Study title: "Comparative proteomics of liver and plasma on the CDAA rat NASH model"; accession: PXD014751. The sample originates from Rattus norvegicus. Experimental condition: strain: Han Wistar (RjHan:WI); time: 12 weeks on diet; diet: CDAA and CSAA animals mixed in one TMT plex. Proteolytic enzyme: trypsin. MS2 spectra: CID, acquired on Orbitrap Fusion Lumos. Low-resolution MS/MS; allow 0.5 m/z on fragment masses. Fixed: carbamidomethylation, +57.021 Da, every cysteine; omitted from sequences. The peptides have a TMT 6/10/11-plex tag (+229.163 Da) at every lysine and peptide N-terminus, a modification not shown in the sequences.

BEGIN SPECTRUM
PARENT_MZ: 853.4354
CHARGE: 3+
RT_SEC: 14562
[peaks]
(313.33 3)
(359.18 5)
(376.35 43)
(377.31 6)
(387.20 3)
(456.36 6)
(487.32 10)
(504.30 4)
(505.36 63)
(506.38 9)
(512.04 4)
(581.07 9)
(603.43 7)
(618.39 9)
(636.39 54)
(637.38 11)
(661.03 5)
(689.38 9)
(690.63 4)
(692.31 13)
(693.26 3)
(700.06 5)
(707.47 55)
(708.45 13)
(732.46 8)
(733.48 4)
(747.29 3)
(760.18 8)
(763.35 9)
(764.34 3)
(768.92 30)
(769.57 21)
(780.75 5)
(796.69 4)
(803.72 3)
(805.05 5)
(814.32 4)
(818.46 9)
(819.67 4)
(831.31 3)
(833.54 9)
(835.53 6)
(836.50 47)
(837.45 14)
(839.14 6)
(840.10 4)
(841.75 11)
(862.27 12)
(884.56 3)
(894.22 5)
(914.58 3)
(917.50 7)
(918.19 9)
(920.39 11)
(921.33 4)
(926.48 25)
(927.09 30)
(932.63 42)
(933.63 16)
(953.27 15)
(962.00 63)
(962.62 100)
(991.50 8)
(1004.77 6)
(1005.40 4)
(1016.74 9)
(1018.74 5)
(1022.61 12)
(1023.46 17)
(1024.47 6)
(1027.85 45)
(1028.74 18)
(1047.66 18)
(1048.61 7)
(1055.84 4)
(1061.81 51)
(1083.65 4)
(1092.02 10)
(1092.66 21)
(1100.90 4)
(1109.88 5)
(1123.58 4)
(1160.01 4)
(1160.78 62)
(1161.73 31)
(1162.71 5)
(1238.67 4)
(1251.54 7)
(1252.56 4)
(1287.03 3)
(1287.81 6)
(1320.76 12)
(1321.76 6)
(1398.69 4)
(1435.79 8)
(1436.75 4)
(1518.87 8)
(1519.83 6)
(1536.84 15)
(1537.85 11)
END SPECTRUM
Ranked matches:
1. LLFETVDICDTWEAMEK	99%
Formula: C109[13C]8H182N22[15N]2O35S2
Intensity explained: 65%
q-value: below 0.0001
Species: Rattus norvegicus
Measured neutral mass: 2557.284 Da
Assigned peaks: 376.35 y(1) +K, 505.36 y(2) +E, 636.39 y(3) +M, 707.47 y(4) +A, 836.50 y(5) +E, 1022.61 y(6) +W, 1123.58 y(7) +T, 1238.67 y(8) +D, 1398.69 y(9) +C, 700.06 y(9) 2+, 456.36 b(2) +LL, 603.43 b(3) +F, 732.46 b(4) +E, 833.54 b(5) +T, 932.63 b(6) +V, 1047.66 b(7) +D, 1160.78 b(8) +I, 581.07 b(8) 2+, 1320.76 b(9) +C, 661.03 b(9) 2+, 1435.79 b(10) +D, 1536.84 b(11) +T, 768.92 b(11) 2+, 862.27 b(12) 2+ +W, 926.48 b(13) 2+ +E, 962.00 b(14) 2+ +A, 1027.85 b(15) 2+ +M, 1092.02 b(16) 2+ +E, 487.32 y(2)-H2O, 618.39 y(3)-H2O, 689.38 y(4)-H2O, 818.46 y(5)-H2O, 1518.87 b(11)-H2O, 760.18 b(11)-H2O 2+, 917.50 b(13)-H2O 2+, 953.27 b(14)-H2O 2+, 377.31 y(1) iso1, 506.38 y(2) iso1, 637.38 y(3) iso1, 708.45 y(4) iso1, 733.48 b(4) iso1, 837.45 y(5) iso1, 933.63 b(6) iso1, 1048.61 b(7) iso1, 1161.73 b(8) iso1, 1321.76 b(9) iso1, 1436.75 b(10) iso1, 1519.83 b(11)-H2O iso1, 1537.85 b(11) iso1